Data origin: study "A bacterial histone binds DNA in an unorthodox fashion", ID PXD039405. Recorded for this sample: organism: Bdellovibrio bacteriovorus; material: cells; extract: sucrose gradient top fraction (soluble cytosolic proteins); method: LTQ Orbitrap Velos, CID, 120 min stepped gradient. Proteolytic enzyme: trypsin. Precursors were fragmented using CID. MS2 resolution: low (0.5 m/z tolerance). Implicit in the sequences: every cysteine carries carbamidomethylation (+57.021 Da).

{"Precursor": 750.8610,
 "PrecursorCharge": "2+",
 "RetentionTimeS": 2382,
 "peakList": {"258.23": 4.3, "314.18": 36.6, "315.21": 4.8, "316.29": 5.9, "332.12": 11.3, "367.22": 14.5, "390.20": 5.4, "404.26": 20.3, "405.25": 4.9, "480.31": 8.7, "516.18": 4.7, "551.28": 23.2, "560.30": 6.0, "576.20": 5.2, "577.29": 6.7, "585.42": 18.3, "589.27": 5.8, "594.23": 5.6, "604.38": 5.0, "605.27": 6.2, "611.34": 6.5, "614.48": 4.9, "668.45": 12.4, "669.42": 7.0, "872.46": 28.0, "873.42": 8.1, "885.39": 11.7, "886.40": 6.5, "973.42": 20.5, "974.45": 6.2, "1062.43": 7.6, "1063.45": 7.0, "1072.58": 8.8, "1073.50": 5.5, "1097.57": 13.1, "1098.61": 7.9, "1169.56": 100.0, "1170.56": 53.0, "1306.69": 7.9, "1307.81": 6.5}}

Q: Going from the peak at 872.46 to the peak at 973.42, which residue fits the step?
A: gap=100.96; residue=threonine (T); residue mass=101.05

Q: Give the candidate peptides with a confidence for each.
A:
  GHHPVTPWGQPCK [secure]

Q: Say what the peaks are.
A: 314.18 b3-H2O | 332.12 b3 | 404.26 y3 | 405.25 y3 13C | 585.42 y10^2 | 589.27 y5 | 611.34 b6-H2O | 872.46 y7 | 873.42 y7 13C | 973.42 y8 | 974.45 y8 13C | 1072.58 y9 | 1073.50 y9 13C | 1097.57 b10 | 1098.61 b10 13C | 1169.56 y10 | 1170.56 y10 13C | 1306.69 y11 | 1307.81 y11 13C

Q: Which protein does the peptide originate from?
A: Large ribosomal subunit protein uL2 (rplB, Q6MJ17, Bdellovibrio bacteriovorus), residues 241 to 253.

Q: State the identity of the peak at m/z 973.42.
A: The ion at m/z 973.42 is y8, corresponding to the last 8 residues (TPWGQPCK), charge 1+.

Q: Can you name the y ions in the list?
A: y3, y5, y7, y8, y9, y10 and y11.